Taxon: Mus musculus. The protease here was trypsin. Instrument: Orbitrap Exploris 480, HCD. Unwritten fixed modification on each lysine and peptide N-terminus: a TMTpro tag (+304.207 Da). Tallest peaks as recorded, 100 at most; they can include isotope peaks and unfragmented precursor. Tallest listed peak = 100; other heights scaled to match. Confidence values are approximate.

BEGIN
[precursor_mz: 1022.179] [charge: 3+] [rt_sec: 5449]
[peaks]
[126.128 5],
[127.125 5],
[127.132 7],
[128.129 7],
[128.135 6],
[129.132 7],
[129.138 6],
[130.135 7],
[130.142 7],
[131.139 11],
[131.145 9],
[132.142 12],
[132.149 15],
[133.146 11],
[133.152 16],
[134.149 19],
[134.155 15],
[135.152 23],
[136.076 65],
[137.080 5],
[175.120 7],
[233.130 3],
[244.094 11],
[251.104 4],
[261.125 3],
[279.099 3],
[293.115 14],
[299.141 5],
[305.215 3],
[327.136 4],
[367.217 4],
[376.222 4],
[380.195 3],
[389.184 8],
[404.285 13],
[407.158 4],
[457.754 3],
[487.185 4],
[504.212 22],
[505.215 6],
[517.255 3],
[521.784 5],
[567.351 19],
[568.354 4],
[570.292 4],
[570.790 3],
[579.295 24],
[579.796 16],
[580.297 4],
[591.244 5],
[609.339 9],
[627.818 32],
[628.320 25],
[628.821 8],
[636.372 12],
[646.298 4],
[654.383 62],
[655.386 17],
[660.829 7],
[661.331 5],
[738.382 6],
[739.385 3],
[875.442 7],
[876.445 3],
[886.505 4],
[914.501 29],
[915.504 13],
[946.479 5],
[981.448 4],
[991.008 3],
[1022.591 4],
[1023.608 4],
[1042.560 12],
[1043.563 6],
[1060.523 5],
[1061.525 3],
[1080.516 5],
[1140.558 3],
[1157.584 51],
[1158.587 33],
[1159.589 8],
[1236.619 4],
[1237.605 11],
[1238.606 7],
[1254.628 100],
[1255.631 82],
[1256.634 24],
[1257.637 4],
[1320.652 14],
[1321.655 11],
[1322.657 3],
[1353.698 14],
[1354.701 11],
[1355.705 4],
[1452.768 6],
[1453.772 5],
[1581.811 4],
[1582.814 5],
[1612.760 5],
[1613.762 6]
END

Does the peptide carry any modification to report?
The answer is no.

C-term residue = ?
That is arginine (R).

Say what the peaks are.
175.120 y1 +R, 609.339 y5, 738.382 y6 +E, 875.442 y7 +H, 946.479 y8 +A, 1060.523 y9 +N, 579.295 y10++ +P, 1254.628 y11 +P, 627.818 y11++, 1353.698 y12 +V, 1452.768 y13 +V, 1581.811 y14 +E, 404.285 b1 +V, 567.351 b2 +Y, 654.383 b3 +S, 914.501 b5 +PY, 1042.560 b6 +Q, 1157.584 b7 +D, 1320.652 b8 +Y, 1612.760 b10 +YE, 570.292 y10-H2O++, 1236.619 y11-H2O, 1237.605 y11-NH3, 636.372 b3-H2O, 1140.558 b7-NH3, 886.505 a5, 233.130 internal PY-CO, 244.094 internal QD, 251.104 internal YS, 261.125 internal PY, 279.099 internal DY, 293.115 internal YE, 299.141 internal YY-CO, 327.136 internal YY, 380.195 internal PPNA, 389.184 internal PYQ, 407.158 internal YQD, 504.212 internal PYQD, 517.255 internal PPNAH, 646.298 internal PPNAHE, 136.076 immonium Y, 305.215 whole tag, 126.128 tag reporter, 127.125 tag reporter, 127.132 tag reporter, 128.129 tag reporter, 128.135 tag reporter, 129.132 tag reporter, 129.138 tag reporter, 130.135 tag reporter, 130.142 tag reporter, 131.139 tag reporter, 131.145 tag reporter, 132.142 tag reporter, 132.149 tag reporter, 133.146 tag reporter, 133.152 tag reporter, 134.149 tag reporter, 134.155 tag reporter, 135.152 tag reporter, 137.080 immonium Y 13C, 505.215 internal PYQD 13C, 568.354 b2 13C, 570.790 y10-H2O++ 13C, 579.796 y10++ 13C, 580.297 y10++ 13C2, 628.320 y11++ 13C, 628.821 y11++ 13C2, 655.386 b3 13C, 739.385 y6 13C, 876.445 y7 13C, 915.504 b5 13C, 1043.563 b6 13C, 1061.525 y9 13C, 1158.587 b7 13C, 1159.589 b7 13C2, 1238.606 y11-NH3 13C, 1255.631 y11 13C, 1256.634 y11 13C2, 1257.637 y11 13C3, 1321.655 b8 13C, 1322.657 b8 13C2, 1354.701 y12 13C, 1355.705 y12 13C2, 1453.772 y13 13C, 1582.814 y14 13C, 1613.762 b10 13C

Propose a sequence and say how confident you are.
  VYSPYQDYYEVVPPNAHEATYVR (prob. 0.99)

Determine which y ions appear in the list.
y1, y5, y6, y7, y8, y9, y10, y11, y12, y13 and y14.

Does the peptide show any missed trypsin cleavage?
It has none.

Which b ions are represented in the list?
b1, b2, b3, b5, b6, b7, b8 and b10.

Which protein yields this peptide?
Pleckstrin homology domain-containing family B member 1 (Plekhb1, Q9QYE9), residues 168 to 190.